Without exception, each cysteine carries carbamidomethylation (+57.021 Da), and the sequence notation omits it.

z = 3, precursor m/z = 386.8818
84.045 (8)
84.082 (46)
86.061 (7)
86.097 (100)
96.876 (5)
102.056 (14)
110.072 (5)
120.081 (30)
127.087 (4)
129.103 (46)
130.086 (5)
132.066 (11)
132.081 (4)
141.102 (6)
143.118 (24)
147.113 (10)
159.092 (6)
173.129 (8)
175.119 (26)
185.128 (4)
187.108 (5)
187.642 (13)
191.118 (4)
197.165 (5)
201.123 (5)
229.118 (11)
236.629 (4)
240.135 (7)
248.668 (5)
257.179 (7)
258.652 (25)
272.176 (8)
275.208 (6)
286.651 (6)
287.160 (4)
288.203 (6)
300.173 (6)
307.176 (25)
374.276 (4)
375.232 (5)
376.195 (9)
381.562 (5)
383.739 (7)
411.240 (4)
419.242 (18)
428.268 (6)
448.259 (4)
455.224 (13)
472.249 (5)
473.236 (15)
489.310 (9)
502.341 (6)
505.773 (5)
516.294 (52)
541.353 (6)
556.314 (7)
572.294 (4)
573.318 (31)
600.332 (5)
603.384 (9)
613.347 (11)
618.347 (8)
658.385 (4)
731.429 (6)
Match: KENTLGPMLR (confidence 99%)
Molecular formula: C49H87N15O15S; Calculated monoisotopic mass: 1157.6227 Da; Precursor error: +0.8 ppm; Share of listed intensity explained: 47%; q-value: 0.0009
Peak identities:
84.045 (8) "imm. E-H2O"
84.082 (46) "imm. K-NH3"
86.061 (7) "none"
86.097 (100) "imm. L/I"
96.876 (5) "none"
102.056 (14) "imm. E"
110.072 (5) "none"
120.081 (30) "none"
127.087 (4) "none"
129.103 (46) "none"
130.086 (5) "none"
132.066 (11) "none"
132.081 (4) "none"
141.102 (6) "none"
143.118 (24) "none"
147.113 (10) "none"
159.092 (6) "none"
173.129 (8) "none"
175.119 (26) "y1"
185.128 (4) "none"
187.108 (5) "none"
187.642 (13) "none"
191.118 (4) "none"
197.165 (5) "none"
201.123 (5) "none"
229.118 (11) "none"
236.629 (4) "none"
240.135 (7) "b2-H2O"
248.668 (5) "none"
257.179 (7) "none"
258.652 (25) "y4²⁺"
272.176 (8) "none"
275.208 (6) "none"
286.651 (6) "none"
287.160 (4) "y5²⁺"
288.203 (6) "y2"
300.173 (6) "none"
307.176 (25) "none"
374.276 (4) "none"
375.232 (5) "none"
376.195 (9) "none"
381.562 (5) "none"
383.739 (7) "none"
411.240 (4) "none"
419.242 (18) "y3"
428.268 (6) "none"
448.259 (4) "none"
455.224 (13) "b4-H2O"
472.249 (5) "none"
473.236 (15) "b4"
489.310 (9) "none"
502.341 (6) "none"
505.773 (5) "none"
516.294 (52) "y4"
541.353 (6) "none"
556.314 (7) "none"
572.294 (4) "none"
573.318 (31) "y5"
600.332 (5) "none"
603.384 (9) "none"
613.347 (11) "none"
618.347 (8) "none"
658.385 (4) "none"
731.429 (6) "none"

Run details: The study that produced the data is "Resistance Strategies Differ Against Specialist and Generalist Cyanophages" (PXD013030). Proteins extracted in 2% SDC with sonication, reduced, alkylated and digested twice with trypsin, desalted on C18 tips; label-free reverse-phase nanoLC (180 min gradient) on a Q Exactive Plus, positive mode, top-10 HCD. The sample: organism: Synechococcus; treatment: cyanophage infection. The enzyme used for digestion was trypsin. Fragmentation used: HCD.